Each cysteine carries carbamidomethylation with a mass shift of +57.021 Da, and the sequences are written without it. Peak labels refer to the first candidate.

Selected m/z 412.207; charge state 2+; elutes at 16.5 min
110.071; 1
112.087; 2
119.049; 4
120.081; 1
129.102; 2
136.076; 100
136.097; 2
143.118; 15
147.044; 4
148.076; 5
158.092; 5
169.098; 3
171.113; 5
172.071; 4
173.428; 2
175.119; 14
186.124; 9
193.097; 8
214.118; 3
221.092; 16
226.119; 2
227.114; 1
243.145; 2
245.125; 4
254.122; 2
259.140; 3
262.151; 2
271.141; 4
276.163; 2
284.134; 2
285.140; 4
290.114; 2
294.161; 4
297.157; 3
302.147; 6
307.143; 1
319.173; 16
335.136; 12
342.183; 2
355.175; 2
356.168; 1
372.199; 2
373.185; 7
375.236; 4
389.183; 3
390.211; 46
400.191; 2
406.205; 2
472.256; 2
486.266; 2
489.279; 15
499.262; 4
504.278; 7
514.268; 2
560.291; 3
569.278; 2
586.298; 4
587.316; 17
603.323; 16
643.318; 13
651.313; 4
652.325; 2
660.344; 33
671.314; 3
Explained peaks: 175.119 = y1, 262.151 = y2, 319.173 = y3, 390.211 = y4, 489.279 = y5, 603.323 = y6, 660.344 = y7, 221.092 = b2, 335.136 = b3, 158.092 = y1-NH3, 245.125 = y2-NH3, 302.147 = y3-NH3, 372.199 = y4-H2O, 373.185 = y4-NH3, 472.256 = y5-NH3, 586.298 = y6-NH3, 643.318 = y7-NH3, 193.097 = a2, 307.143 = a3, 143.118 = int. VA-CO, 171.113 = int. VA, 172.071 = int. GN, 186.124 = int. NV-CO, 214.118 = int. NV, 271.141 = int. GNV, 112.087 = imm. R-NH3, 136.076 = imm. Y
Best match: YGNVAGSR (0.99)
Mods: none | Explained intensity: 76% | Bond coverage: 7 of 7 | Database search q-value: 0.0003 | Precursor neutral mass: 822.399 Da

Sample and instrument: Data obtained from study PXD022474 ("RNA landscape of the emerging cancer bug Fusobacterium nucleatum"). This one is from Fusobacterium nucleatum subsp. nucleatum ATCC 23726. Sample conditions: strain: ATCC 23726. Proteins were subjected to digestion with trypsin. Precursors were fragmented using HCD; instrument: Orbitrap Fusion.